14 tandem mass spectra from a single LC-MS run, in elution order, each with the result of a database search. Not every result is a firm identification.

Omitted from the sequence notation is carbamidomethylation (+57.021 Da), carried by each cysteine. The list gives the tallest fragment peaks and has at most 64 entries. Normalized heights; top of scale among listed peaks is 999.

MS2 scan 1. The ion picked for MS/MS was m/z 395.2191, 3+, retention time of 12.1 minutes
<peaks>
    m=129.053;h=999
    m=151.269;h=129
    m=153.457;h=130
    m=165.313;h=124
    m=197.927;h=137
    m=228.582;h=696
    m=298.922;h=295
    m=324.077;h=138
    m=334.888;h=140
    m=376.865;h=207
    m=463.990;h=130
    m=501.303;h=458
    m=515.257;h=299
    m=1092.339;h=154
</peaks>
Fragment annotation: y4 501.303, b5 515.257
Proposed sequence: SRSPSPAPEKK (toss-up, 60%)

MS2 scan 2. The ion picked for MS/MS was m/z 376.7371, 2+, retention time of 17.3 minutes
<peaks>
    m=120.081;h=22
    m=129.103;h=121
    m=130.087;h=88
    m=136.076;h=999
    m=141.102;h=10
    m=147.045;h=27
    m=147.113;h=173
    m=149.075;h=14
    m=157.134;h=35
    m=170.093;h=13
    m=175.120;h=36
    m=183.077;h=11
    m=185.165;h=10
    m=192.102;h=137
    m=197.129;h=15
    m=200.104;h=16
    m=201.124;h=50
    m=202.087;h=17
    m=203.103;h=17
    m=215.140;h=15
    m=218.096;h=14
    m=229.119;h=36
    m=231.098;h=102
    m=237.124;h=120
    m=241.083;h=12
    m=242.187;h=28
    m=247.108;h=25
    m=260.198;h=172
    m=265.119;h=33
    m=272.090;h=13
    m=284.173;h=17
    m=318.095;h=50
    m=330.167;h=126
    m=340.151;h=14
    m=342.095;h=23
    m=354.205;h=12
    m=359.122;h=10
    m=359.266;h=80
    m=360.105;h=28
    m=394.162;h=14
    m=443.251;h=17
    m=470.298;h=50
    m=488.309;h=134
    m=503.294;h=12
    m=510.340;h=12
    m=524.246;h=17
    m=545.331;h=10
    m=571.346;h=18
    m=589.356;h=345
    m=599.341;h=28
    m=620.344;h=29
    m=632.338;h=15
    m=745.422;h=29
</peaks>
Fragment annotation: no assignments
Proposed sequence: no confident match

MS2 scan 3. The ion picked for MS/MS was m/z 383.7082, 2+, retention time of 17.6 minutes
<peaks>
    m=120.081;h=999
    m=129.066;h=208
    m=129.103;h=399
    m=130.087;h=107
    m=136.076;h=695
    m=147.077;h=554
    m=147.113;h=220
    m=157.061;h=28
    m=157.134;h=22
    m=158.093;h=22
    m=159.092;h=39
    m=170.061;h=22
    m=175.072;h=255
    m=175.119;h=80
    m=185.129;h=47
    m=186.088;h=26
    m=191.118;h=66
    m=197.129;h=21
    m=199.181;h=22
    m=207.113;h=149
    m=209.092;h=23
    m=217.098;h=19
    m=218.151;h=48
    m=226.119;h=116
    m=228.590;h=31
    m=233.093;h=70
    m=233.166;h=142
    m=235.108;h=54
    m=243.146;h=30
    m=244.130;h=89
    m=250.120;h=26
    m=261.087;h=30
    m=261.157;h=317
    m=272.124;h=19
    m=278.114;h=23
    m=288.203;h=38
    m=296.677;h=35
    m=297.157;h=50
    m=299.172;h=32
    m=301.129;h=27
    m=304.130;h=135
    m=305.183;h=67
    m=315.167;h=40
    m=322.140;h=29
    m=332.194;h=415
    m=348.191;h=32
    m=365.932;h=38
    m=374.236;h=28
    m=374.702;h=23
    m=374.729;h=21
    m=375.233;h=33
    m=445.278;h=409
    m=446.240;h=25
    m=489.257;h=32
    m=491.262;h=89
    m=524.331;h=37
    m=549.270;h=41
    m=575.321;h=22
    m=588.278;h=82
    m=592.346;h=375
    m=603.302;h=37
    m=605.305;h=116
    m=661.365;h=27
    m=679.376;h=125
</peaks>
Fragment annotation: imm F 120.081, y1-H2O 129.103, y1-NH3 130.087, a2 147.077, y1 147.113, b2-H2O 157.061, int. LA-CO 157.134, int. AN-CO 158.093, b2 175.072, int. LA 185.129, int. AN 186.088, int. SF-CO 207.113, int. SF-H2O 217.098, int. SF 235.108, y2-H2O 243.146, y2-NH3 244.130, y2 261.157, y5 2+ 296.677, int. LAN 299.172, b3-H2O 304.130, y3-NH3 315.167, b3 322.140, y3 332.194, int. SFL 348.191, parent-H2O 2+ 374.702, y4 445.278, int. FLAN 446.240, y5-NH3 575.321, y5 592.346, y6-H2O 661.365, y6 679.376
Proposed sequence: SSFLANK (very likely, 90%)

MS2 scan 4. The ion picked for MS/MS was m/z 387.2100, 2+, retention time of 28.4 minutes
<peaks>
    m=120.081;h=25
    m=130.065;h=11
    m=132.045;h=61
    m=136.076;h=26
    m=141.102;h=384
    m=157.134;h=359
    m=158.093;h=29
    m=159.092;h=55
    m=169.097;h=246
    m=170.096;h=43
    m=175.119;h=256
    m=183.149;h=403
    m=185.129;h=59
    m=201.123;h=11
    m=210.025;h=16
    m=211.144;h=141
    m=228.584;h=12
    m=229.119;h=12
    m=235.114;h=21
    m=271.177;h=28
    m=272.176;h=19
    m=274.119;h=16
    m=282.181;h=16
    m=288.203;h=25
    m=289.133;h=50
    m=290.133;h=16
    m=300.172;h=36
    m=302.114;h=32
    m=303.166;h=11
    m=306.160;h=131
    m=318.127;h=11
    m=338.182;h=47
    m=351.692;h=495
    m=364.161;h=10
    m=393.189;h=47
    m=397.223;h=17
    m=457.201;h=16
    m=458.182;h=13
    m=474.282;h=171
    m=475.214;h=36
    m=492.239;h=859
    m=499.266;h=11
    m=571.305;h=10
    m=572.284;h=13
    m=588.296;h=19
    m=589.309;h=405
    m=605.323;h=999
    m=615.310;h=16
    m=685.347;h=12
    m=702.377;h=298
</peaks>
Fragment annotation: a2 141.102, y1-NH3 158.093, b2 169.097, y1 175.119, y2-NH3 271.177, y2 288.203, y5 2+ 303.166, int. EST 318.127, y6 2+ 351.692, y5-NH3 588.296, y5 605.323, y6-NH3 685.347, y6 702.377
Proposed sequence: APESTLR (toss-up, 45%)

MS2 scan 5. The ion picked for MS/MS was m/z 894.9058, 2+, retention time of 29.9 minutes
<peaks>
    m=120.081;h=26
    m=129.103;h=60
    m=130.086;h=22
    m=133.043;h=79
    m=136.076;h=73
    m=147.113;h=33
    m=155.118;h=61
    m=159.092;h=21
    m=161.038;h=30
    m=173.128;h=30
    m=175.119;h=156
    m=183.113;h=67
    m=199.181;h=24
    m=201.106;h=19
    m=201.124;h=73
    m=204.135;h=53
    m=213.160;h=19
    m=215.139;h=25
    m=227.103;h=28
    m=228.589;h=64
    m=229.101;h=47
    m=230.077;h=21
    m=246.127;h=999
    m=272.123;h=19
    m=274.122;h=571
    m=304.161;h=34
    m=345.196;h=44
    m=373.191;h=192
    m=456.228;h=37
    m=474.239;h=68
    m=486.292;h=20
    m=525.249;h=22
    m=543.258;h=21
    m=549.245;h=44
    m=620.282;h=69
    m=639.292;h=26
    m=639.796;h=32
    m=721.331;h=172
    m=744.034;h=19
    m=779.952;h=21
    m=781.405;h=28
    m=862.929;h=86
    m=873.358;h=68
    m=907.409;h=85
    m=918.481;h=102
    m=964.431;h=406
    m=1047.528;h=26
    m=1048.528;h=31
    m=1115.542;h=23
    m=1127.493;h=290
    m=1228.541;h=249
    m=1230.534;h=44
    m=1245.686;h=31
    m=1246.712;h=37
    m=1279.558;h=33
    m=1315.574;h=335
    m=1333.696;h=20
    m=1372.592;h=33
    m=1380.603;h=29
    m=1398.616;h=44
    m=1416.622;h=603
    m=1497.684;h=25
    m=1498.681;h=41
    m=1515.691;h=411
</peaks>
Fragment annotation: no assignments
Proposed sequence: none found

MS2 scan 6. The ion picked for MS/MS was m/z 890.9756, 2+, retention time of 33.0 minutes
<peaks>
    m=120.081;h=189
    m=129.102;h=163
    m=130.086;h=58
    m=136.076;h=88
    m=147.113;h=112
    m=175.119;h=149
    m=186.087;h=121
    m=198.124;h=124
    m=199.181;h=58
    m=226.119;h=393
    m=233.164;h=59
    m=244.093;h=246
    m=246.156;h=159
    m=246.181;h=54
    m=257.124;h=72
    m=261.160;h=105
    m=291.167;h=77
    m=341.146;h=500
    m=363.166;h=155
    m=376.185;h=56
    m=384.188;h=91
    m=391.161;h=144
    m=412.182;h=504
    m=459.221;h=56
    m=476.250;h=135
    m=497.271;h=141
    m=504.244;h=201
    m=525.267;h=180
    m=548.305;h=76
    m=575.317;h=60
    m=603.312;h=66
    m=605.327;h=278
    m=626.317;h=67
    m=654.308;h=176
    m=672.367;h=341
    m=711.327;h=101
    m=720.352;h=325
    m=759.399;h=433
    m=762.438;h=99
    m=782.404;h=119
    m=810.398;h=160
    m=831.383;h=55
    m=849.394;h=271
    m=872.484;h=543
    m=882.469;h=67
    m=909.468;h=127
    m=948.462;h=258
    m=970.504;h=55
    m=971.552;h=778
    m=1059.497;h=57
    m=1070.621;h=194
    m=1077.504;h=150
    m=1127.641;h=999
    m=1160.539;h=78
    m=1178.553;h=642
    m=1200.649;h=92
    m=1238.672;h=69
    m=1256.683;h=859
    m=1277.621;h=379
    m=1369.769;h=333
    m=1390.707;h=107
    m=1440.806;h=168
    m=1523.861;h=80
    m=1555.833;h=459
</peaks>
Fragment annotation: no assignments
Proposed sequence: not identified
Part of the spectrum fits: GADFLVTEVENGGSLGSK (2+), giving y1 147.113, b3 244.093, y3 291.167, b4 391.161, b5 504.244, y6 548.305, b6 603.312, y7 605.327

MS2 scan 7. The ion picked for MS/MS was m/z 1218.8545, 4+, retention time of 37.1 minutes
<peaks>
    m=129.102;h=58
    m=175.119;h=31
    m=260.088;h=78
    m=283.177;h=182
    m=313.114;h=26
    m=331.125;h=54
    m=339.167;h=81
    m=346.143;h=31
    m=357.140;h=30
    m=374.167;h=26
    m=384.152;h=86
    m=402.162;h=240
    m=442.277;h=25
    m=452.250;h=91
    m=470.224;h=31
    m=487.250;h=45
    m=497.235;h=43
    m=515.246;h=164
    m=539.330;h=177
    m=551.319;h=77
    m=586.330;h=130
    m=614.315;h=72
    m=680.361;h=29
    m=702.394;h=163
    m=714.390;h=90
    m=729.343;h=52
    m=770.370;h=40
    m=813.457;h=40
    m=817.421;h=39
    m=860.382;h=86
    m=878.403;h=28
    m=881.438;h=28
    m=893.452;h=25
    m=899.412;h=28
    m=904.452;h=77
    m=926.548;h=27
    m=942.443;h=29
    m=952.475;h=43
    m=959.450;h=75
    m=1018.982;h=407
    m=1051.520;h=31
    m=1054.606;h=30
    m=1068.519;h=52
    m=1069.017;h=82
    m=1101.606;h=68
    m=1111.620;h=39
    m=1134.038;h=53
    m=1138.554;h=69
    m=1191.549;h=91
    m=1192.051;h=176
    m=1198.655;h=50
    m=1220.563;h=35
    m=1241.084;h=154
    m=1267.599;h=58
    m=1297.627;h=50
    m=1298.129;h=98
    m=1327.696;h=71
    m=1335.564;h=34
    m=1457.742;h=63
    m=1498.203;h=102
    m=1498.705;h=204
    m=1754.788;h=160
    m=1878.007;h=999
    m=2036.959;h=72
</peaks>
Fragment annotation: no assignments
Proposed sequence: none found

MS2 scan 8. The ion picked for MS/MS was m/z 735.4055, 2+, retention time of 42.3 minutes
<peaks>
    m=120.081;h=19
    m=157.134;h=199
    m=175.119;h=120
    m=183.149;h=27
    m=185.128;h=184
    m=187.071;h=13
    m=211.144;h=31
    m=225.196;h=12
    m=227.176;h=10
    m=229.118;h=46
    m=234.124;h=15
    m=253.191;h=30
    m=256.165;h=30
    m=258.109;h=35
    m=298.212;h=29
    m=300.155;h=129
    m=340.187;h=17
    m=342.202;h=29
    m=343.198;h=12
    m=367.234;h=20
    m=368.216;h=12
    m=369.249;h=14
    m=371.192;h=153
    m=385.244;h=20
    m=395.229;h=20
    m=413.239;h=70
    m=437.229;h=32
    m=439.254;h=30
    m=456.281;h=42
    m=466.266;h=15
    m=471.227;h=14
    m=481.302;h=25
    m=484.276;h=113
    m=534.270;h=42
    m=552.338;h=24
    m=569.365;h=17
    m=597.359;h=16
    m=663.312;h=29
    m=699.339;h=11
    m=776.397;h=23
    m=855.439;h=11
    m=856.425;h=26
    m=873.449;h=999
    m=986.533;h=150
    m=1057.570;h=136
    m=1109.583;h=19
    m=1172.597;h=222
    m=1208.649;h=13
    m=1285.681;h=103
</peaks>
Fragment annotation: a2 157.134, y1 175.119, b2 185.128, int. ALA 256.165, b3 298.212, int. LAD 300.155, b4 369.249, int. ALAD 371.192, a5 456.281, b5-H2O 466.266, b5 484.276, y6 776.397, y8 986.533, y10 1172.597, y11 1285.681
Proposed sequence: LALADPLSTEQRR (long shot, 30%); else LALAPDLSTEQRR (long shot, 15%)
Two adjacent residues could be the other way round.

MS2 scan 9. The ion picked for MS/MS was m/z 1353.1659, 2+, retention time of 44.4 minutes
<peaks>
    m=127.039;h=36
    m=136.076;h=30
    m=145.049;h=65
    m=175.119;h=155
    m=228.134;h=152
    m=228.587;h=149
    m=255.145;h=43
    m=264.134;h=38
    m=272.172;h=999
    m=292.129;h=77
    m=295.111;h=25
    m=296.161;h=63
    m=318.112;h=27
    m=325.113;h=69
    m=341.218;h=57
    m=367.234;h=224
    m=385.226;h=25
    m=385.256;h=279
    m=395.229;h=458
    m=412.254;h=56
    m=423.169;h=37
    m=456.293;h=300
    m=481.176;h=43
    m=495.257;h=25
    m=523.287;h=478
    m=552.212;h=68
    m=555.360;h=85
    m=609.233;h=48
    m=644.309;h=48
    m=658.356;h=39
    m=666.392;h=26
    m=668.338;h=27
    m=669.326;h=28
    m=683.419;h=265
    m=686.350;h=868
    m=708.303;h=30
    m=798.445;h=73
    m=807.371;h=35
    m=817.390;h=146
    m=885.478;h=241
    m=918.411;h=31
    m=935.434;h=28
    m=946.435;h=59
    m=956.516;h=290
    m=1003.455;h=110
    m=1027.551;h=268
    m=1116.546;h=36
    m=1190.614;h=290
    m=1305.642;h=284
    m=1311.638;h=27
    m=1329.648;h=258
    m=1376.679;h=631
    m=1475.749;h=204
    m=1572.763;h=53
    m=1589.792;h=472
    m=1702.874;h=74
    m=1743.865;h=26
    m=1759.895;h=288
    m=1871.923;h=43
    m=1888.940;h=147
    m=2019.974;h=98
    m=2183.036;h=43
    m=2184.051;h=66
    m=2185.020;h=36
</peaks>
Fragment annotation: imm Y 136.076, y1 175.119, int. VQ 228.134, y2-NH3 255.145, int. QY-CO 264.134, y2 272.172, int. QY 292.129, int. YM 295.111, b3 296.161, int. MEG 318.112, int. LVQ 341.218, a4 367.234, y3 385.256, b4 395.229, int. ALVQ 412.254, int. QYM 423.169, y4 456.293, int. YMEG 481.176, b5 523.287, int. QYME 552.212, y5 555.360, a6 658.356, y6-NH3 666.392, b6-H2O 668.338, b6-NH3 669.326, y6 683.419, b6 686.350, y7 798.445, b7 817.390, y8 885.478, b8 946.435, y9 956.516, b9 1003.455, y10 1027.551, b10 1116.546, y11 1190.614, y12 1305.642, b12-H2O 1311.638, b12 1329.648, y13 1376.679, y14 1475.749, y15-NH3 1572.763, y15 1589.792, y16 1702.874, y17 1759.895, y18-NH3 1871.923, y18 1888.940, y19 2019.974, y20 2183.036, y20 iso1 2184.051
Proposed sequence: (-17.03)-QALVQYMEGLNVADYAASDQVALPR (near certain, 99%)

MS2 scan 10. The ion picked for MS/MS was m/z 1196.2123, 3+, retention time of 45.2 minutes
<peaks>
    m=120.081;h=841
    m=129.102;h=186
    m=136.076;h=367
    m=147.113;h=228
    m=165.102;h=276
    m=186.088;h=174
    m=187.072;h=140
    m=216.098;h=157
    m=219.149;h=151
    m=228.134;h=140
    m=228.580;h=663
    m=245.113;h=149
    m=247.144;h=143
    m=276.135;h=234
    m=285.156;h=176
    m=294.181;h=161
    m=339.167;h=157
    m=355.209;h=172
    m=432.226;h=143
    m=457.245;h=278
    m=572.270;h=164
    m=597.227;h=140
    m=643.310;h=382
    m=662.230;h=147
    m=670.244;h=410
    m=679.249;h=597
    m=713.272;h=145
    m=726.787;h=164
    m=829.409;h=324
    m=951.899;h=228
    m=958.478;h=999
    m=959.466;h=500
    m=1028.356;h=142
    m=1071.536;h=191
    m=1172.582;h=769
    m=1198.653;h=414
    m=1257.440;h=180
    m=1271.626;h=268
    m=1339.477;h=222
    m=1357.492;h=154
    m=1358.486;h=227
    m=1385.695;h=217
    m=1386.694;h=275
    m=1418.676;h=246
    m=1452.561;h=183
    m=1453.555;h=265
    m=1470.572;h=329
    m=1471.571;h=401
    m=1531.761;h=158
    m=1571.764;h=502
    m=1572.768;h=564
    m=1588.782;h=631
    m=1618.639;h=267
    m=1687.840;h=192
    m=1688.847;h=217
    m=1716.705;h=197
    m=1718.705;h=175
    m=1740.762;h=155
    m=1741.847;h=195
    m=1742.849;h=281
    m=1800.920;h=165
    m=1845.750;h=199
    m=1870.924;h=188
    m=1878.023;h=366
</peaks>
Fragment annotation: no assignments
Proposed sequence: no reliable match
Part of the spectrum fits: HDSEQDNSDNNTIFVQGLGENVTIESVADYFK (3+), giving y1 147.113, y2 294.181, y3 457.245, y4 572.270, b5 597.227, y5 643.310, y7 829.409, b9 1028.356, y9 1071.536, y10 1172.582, b12 1357.492, y12 1385.695, b13 1470.572, y14 1571.764, b15 1716.705

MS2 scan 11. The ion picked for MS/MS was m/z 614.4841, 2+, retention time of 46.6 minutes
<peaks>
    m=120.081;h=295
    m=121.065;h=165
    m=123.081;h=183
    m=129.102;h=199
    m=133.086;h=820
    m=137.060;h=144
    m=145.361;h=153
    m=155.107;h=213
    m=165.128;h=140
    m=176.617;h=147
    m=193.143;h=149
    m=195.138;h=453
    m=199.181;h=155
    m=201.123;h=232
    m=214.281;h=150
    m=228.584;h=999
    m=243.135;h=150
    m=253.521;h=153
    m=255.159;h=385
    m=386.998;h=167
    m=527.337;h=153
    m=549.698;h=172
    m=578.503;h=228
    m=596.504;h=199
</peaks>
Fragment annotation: no assignments
Proposed sequence: unidentified

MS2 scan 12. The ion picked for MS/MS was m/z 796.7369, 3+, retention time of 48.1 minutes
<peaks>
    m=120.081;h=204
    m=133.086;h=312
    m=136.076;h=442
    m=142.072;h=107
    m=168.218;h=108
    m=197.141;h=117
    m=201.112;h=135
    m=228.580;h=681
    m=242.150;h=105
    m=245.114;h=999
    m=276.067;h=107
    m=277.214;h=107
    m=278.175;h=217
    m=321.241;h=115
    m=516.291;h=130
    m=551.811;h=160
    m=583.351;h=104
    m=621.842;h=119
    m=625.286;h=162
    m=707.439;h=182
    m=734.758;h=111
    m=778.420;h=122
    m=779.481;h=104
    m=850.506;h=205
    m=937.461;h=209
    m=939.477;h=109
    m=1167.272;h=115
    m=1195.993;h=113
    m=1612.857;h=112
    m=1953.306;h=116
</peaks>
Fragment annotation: no assignments
Proposed sequence: unassigned

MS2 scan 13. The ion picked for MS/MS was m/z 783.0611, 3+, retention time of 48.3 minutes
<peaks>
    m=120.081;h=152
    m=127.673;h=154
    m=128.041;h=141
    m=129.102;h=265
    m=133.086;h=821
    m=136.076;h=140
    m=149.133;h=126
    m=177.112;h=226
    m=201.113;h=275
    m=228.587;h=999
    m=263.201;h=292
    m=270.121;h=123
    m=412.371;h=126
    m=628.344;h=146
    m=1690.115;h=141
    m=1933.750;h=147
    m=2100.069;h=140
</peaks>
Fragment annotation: no assignments
Proposed sequence: no reliable match

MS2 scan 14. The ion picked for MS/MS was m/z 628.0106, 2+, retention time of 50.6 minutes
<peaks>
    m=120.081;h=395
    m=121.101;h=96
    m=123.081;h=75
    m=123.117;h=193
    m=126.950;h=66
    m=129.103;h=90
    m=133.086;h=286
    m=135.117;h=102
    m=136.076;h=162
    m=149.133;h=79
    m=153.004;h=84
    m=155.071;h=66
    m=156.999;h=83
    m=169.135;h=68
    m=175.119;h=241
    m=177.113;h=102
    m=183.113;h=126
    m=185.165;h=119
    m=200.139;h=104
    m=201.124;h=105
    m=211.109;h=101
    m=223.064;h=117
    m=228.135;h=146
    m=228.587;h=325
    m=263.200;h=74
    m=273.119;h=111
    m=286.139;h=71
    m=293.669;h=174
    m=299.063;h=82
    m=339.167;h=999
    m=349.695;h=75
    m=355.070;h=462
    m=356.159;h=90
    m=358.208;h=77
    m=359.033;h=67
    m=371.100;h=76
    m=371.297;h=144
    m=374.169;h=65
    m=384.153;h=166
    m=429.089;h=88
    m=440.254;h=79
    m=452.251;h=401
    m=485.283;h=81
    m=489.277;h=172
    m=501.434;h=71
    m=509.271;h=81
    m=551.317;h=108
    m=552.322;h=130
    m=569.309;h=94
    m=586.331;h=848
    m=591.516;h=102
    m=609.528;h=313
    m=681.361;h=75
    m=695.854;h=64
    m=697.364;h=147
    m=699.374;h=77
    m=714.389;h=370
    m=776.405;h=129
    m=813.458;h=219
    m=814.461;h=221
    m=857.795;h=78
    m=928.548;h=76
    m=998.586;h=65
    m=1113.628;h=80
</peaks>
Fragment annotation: no assignments
Proposed sequence: no confident match

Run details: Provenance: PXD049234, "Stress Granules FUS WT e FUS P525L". Biological source: Homo sapiens. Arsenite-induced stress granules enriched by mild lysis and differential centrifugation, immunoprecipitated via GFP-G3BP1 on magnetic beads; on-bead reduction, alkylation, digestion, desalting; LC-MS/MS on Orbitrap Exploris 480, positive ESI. The sample: material: stress granule immunoprecipitate; genotype: FUS P525L; treatment: anti-GFP pull-down (GFP-G3BP1); stress: sodium arsenite 0.5 mM. Protease: trypsin. Fragmentation: HCD; instrument: Orbitrap Exploris 480.